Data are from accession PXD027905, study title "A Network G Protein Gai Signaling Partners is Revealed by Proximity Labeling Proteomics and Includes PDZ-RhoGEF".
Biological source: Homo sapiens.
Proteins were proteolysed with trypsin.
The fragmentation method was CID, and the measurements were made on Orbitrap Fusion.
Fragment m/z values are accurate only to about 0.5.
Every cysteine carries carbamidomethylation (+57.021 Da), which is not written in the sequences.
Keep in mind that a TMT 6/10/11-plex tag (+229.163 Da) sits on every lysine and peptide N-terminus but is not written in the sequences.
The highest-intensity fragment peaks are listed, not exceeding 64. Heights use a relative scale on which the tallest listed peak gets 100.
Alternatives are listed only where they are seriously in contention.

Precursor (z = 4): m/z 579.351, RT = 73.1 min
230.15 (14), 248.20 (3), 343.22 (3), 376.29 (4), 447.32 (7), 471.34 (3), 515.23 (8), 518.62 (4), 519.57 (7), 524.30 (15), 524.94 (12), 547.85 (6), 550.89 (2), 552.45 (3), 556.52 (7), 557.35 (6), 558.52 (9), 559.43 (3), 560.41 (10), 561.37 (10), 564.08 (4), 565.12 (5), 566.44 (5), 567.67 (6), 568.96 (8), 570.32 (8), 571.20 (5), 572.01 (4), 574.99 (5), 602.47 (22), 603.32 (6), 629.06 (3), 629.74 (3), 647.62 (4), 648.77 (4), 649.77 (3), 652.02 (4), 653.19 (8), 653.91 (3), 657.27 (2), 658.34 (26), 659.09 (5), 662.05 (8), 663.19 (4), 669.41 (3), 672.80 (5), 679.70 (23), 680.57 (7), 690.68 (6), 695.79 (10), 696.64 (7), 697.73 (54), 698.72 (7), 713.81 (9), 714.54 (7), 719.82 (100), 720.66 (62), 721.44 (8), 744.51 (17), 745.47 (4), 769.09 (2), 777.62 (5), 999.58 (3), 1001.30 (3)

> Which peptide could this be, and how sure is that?
ISGASNSKPNRPSLAK
Assignment confidence: almost certain
Could also be: none

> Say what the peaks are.
343.22 b(1), 376.29 y(1), 447.32 y(2), 524.30 b(11)^3+, 556.52 y(8)^2+, 558.52 b(4), 559.43 b(4) iso1, 560.41 y(3), 602.47 b(8)^2+, 658.34 y(15)^3+, 744.51 y(5), 745.47 y(5) iso1

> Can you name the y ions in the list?
y1, y2, y3, y5, y8 and y15.

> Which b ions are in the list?
b1, b4, b8 and b11.